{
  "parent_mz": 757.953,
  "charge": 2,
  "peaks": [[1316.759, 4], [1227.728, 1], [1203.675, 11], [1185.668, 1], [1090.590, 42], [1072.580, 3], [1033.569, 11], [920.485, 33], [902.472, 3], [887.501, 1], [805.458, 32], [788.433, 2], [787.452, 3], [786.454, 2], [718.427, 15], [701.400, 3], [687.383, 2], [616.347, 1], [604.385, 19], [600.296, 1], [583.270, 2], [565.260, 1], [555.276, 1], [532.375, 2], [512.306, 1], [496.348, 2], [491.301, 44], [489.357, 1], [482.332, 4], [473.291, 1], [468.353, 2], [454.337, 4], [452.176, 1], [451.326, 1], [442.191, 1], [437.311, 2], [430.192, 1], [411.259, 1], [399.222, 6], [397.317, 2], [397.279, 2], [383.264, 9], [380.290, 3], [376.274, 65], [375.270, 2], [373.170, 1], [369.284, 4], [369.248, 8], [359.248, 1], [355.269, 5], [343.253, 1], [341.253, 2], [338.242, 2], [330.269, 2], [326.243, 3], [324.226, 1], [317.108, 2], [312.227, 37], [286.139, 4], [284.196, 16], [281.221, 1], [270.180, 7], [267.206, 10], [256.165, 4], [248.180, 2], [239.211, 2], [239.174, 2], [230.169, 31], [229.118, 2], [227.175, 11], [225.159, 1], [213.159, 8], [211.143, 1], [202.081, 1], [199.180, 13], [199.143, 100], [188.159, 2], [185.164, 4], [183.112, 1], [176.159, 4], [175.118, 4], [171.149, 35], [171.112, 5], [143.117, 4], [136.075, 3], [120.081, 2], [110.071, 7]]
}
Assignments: 376.274 y1, 491.301 y2, 604.385 y3, 718.427 y4, 805.458 y5, 920.485 y6, 1033.569 y7, 1090.590 y8, 1203.675 y9, 1316.759 y10, 199.143 b2, 312.227 b3, 482.332 b5, 359.248 y1-NH3, 473.291 y2-H2O, 701.400 y4-NH3, 787.452 y5-H2O, 788.433 y5-NH3, 902.472 y6-H2O, 1072.580 y8-H2O, 1185.668 y9-H2O, 171.149 a2, 454.337 a5, 143.117 int LG-CO, 171.112 int LG, 185.164 int VL-CO, 199.180 int LL-CO, 202.081 int SN, 213.159 int VL, 227.175 int LL, 229.118 int LD, 284.196 int LLG, 286.139 int GLD, 317.108 int DSN, 326.243 int VLL, 373.170 int GLDS, 383.264 int VLLG, 397.279 int LLGL, 399.222 int LGLD, 430.192 int LDSN, 230.169 intact tag
Shortlist:
  VVLLGLDSNIDK[TMT6plex], confident, 99%
Molecular formula: C65[13C]4H120N15[15N]O21
Backbone bonds with an ion: 10 of 11
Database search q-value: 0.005
Protein's organism: Nematostella vectensis
Precursor neutral mass: 1513.891 Da
Residues the ladder does not order: none

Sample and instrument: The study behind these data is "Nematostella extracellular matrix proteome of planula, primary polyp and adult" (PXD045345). This one is from Nematostella vectensis. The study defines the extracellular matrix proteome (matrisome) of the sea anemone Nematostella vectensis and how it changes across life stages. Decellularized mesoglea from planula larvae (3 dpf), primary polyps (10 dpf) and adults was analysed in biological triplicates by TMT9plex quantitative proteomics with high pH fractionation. Sample details: material: decellularized mesoglea (extracellular matrix). Digestion was done with trypsin. Data were collected on Q Exactive.